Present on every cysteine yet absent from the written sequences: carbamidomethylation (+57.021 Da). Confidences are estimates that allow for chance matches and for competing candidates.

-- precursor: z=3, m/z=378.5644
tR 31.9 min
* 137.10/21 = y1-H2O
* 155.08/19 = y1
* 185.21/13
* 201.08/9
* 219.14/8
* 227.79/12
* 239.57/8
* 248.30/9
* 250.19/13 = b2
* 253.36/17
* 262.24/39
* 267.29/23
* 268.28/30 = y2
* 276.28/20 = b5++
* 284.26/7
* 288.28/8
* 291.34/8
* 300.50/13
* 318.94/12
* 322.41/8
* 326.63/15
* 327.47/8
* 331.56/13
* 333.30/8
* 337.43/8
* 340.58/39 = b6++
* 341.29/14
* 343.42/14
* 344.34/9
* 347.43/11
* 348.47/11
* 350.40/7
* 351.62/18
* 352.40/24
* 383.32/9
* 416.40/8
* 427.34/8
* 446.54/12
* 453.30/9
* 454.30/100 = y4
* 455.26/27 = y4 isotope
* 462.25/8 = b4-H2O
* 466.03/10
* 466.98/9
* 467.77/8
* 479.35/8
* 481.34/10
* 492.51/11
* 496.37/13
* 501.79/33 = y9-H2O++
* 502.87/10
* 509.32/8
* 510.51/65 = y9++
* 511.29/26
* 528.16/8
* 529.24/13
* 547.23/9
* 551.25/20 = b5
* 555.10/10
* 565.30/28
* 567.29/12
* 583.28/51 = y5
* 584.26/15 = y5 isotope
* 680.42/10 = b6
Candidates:
- LK(+8.01)ETAESVLK(+8.01) (99%)
PTMs: a heavy SILAC label on K2 and a heavy SILAC label on K10 | Bonds covered: 6 of 9 | Protein match: Heat shock 70 kDa protein 4 (HSPA4, P34932) | Position in protein: 125-134 | Stretches of unproven order: E3-A5, S7-V8

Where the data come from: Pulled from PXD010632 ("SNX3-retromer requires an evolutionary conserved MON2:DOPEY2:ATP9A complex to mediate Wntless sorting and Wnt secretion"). Material from Homo sapiens was analysed. Conditions of this sample: strain: RPE-1; material: cell lysate; extract: GFP nanotrap immunoprecipitation; silac channels: GFP (light), GFP-SNX3 (medium), GFP-SNX12 (heavy). The protein sample was treated with trypsin for digestion. How were the spectra acquired? On LTQ Orbitrap Velos, using CID. Low-resolution MS/MS; allow 0.5 m/z on fragment masses.